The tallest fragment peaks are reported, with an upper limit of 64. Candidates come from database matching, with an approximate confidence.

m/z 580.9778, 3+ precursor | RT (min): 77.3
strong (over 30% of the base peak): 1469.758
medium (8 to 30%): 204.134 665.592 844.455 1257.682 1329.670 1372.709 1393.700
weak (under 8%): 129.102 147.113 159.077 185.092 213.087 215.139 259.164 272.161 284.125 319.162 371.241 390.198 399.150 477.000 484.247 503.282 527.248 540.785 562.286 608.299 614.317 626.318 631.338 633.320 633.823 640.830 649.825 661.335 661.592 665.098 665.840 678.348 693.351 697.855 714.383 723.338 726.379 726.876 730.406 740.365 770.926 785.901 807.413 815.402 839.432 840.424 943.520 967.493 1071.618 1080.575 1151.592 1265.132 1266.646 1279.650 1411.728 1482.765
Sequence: TGIPDADKVNVQIADGK
P(correct): 0.99
Close rivals: none
Modifications: none | Molecular formula: C74H125N21O27 | Monoisotopic mass: 1739.9054 Da | Error: +3.6 ppm | Share of listed intensity explained: 65% | Order not shown by the fragments: T1-G2, A6-D7
Annotated peaks:
129.102	y1-H2O
147.113	y1
159.077	b2
185.092	PD-CO internal
204.134	y2
213.087	PD internal
272.161	b3
284.125	PDA internal
319.162	y3
390.198	y4
399.150	PDAD internal
503.282	y5
527.248	PDADK internal
614.317	y6-NH3
626.318	PDADKV internal
631.338	y6
678.348	y13-NH3++
726.379	y14-H2O++
726.876	y14-NH3++
730.406	y7
844.455	y8
943.520	y9
1071.618	y10
1257.682	y12
1372.709	y13
1469.758	y14

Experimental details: Taxon: Salmonella enterica subsp. enterica serovar Typhimurium str. 14028S. The sample: strain: 14028s (NCTC 12023); genotype: wild type; material: whole cell lysate; treatment: growth temperature 20 °C; medium: LB medium. Proteins were proteolysed with trypsin. Run on Q Exactive.